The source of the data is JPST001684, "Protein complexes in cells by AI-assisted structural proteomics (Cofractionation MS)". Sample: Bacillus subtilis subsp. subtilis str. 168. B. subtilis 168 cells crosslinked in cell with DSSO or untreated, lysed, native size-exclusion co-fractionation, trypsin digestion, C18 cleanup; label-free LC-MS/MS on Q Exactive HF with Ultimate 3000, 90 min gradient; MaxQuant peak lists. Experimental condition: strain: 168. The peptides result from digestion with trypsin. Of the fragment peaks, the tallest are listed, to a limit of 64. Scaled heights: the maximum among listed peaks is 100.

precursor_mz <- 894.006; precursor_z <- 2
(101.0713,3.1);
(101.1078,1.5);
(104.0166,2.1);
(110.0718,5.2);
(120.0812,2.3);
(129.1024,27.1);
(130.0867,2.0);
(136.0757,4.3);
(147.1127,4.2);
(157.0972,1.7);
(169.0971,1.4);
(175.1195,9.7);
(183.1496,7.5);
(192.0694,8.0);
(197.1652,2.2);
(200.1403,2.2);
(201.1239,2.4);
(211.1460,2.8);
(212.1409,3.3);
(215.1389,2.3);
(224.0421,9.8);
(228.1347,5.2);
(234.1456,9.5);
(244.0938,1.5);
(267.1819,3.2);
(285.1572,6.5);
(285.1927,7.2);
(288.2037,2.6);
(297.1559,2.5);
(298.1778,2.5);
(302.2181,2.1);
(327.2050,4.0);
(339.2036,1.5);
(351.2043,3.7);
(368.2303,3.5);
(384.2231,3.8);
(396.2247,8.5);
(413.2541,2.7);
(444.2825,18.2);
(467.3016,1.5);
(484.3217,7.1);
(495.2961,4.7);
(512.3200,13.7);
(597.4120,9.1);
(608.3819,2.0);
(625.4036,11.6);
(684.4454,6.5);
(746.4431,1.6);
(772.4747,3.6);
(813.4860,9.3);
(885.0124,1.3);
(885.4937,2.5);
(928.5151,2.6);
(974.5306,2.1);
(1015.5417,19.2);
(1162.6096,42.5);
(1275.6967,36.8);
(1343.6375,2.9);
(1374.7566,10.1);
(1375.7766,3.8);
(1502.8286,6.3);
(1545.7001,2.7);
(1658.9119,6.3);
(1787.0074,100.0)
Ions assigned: 101.0713 Q immonium, 101.1078 a(1), 120.0812 F immonium, 129.1024 GV-CO internal, 157.0972 GV internal, 169.0971 b(2)-NH3, 175.1195 y(1), 183.1496 PI-CO internal, 200.1403 VQ-CO internal, 211.1460 PI internal, 228.1347 VQ internal, 267.1819 b(3)-H2O, 285.1572 GVQ internal, 285.1927 b(3), 288.2037 y(2), 298.1778 SPI internal, 327.2050 VQV internal, 384.2231 GVQV internal, 396.2247 b(4)-NH3, 413.2541 b(4), 484.3217 a(5), 495.2961 b(5)-NH3, 512.3200 b(5), 597.4120 y(5), 608.3819 b(6)-NH3, 625.4036 b(6), 684.4454 y(6), 772.4747 b(7), 813.4860 y(7), 885.0124 prec-H2O^2, 885.4937 prec-NH3^2, 928.5151 y(8), 974.5306 b(9), 1015.5417 y(9), 1162.6096 y(10), 1275.6967 y(11), 1374.7566 y(12), 1502.8286 y(13), 1658.9119 y(15), 1787.0074 prec
Leading candidate: KGVQVIFSDESPIVIR
How sure: 98%
Modifications: none
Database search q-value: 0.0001
Species: Bacillus subtilis
Residues whose order the peaks leave open: G2-V3, P12-V14